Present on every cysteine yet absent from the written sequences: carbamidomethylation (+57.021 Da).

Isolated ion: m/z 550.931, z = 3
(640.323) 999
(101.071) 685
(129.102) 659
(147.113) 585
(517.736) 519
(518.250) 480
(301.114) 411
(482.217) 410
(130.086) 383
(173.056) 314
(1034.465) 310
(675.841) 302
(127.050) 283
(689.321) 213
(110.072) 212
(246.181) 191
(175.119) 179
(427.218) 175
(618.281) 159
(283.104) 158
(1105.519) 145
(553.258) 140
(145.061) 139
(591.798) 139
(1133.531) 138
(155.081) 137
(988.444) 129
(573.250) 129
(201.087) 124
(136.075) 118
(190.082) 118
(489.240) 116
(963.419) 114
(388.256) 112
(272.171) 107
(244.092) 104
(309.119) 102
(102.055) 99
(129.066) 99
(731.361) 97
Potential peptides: {"GDQAPGHDREAEAAVK": "90%"}
Mods: none
Formula: C67H107N23O26
Intensity explained: 58%
Backbone bonds with an ion: 7 of 15
Protein match: Synaptotagmin-like protein 1 (SYTL1, Q8IYJ3)
Measured neutral mass: 1649.771 Da
Assignments: 640.323: y12²⁺; 101.071: immonium Q; 129.102: y1-H2O; 147.113: y1; 301.114: b3; 130.086: y1-NH3; 173.056: b2; 675.841: y13²⁺; 110.072: immonium H; 246.181: y2; 283.104: b3-H2O; 145.061: a2; 591.798: y11²⁺; 155.081: int. PG; 201.087: int. EA; 388.256: y4; 244.092: int. DQ; 102.055: immonium E; 731.361: y14-NH3²⁺
Likely co-fragmented peptide: IGNQAEGAGER, 2+, precursor 551.27. Ions: 175.119: y1; 489.240: y5; 618.281: y6; 689.321: y7; 988.444: y10

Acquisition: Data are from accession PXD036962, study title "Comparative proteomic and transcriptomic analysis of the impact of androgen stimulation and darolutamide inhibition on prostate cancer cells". Organism: Homo sapiens. The sample: strain: VCaP; material: prostate cancer cell line. Digestion protease: trypsin. Precursors were fragmented using HCD; instrument: Q Exactive Plus.